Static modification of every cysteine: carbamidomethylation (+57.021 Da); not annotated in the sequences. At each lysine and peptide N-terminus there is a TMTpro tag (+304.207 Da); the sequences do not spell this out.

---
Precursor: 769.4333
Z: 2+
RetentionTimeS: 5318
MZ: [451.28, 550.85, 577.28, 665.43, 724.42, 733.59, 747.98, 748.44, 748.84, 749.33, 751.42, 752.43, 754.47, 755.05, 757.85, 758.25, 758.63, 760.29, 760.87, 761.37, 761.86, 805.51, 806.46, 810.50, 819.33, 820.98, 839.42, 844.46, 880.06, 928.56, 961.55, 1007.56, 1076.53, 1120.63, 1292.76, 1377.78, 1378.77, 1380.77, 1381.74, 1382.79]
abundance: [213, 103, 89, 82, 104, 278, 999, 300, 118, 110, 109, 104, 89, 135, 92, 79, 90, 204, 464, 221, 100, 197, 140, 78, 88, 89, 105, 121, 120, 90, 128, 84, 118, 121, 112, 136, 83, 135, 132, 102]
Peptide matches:
- LLSDSMLVEAR	0.80
- something else	0.20
Peak labels:
| m/z | ion |
|---|---|
| 733.59 | b4 |
| 760.87 | parent-H2O²⁺ |
| 805.51 | y7 |
| 1007.56 | y9 |
| 1120.63 | y10 |
| 1292.76 | b9 |

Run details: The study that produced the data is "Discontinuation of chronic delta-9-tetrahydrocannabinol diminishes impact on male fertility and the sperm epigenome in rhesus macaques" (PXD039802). Species of origin: Macaca mulatta. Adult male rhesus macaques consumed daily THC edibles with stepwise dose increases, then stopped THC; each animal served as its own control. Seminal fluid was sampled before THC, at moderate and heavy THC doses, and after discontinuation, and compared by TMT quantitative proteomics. Sample conditions: run type: fraction series; material: seminal fluid; mixed conditions: pre-THC, moderate THC, heavy THC and post-discontinuation samples plus pooled reference. The protease used was trypsin. What were the spectra measured on? Orbitrap Fusion. Expect fragment mass errors of up to 0.5 m/z.